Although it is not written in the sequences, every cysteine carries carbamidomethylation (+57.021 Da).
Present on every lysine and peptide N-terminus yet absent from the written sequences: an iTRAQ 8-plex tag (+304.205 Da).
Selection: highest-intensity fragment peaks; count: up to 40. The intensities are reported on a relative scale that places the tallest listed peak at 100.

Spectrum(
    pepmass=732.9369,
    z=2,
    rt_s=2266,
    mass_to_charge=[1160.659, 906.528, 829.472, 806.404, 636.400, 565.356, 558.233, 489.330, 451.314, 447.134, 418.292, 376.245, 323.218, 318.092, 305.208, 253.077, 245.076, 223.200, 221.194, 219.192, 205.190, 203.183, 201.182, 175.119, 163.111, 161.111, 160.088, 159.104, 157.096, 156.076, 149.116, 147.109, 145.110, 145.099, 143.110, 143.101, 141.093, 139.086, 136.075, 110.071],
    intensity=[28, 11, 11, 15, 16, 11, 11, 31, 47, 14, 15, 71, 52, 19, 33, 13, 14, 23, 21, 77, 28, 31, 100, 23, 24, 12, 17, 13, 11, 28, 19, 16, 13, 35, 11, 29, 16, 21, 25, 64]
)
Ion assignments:
| m/z | ion |
|---|---|
| 136.075 | imm Y |
| 305.208 | cleaved tag |
| 376.245 | b1 |
| 451.314 | y1 |
| 489.330 | b2 |
| 565.356 | y2 |
| 636.400 | b3 |
| 829.472 | y4 |
Proposed sequence: ALFTYNK [0.98]
Modified residues: only the fixed ones | Elemental formula: C55[13C]14H109N15[15N]2O17 | Error: -0.4 ppm | Intensity explained: 23% | Cleavages seen: 5 of 6 | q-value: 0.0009 | Source protein: Beta-1,3-glucan-binding protein (C7M84_011255, A0A423T1Q2) | Location: 316-322 | Observed mass: 1463.859 Da | Stretches of unproven order: T4-Y5

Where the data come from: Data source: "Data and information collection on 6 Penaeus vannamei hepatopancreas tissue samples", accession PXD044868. This sample is of Penaeus vannamei origin. Experimental condition: material: hepatopancreas; treatment: white spot syndrome virus infection; time: 12 h post infection. Proteins were cut into peptides with trypsin. Recorded on Q Exactive HF.